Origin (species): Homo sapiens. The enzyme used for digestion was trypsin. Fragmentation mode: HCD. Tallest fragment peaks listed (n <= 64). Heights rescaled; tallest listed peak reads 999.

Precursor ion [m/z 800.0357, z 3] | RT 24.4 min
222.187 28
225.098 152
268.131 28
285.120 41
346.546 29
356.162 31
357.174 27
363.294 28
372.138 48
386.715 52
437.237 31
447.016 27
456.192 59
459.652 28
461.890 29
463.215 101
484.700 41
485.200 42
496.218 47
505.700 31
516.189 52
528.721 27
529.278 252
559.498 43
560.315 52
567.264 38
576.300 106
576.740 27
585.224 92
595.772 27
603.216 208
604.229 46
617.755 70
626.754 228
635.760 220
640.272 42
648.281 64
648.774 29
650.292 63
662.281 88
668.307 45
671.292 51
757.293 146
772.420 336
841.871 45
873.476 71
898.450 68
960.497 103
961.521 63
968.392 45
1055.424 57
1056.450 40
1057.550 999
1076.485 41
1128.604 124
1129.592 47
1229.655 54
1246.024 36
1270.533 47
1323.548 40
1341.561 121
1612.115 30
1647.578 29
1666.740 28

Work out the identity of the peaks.
y5 (463.215), y6 (576.300), y8 (772.420), y8(2+) (386.715), y9 (873.476), y9(2+) (437.237), y10 (960.497), y11 (1057.550), y11(2+) (529.278), y12 (1128.604), y13 (1229.655), y20(2+) (898.450), b2 (225.098), b3 (372.138), b5 (516.189), b6 (603.216), b8 (757.293), b10(2+) (456.192), b11 (968.392), b11(2+) (484.700), b12 (1055.424), b13(2+) (585.224), b14 (1270.533), b14(2+) (635.760), b15 (1341.561), b14-18(2+) (626.754), b15-18 (1323.548), b15-18(2+) (662.281), b11(2+) isotope (485.200)

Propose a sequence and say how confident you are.
1. SHM(ox)SGSPGPGGSNTAPSTPVIGGSDK - firm, 99%

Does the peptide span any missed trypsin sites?
No missed cleavages.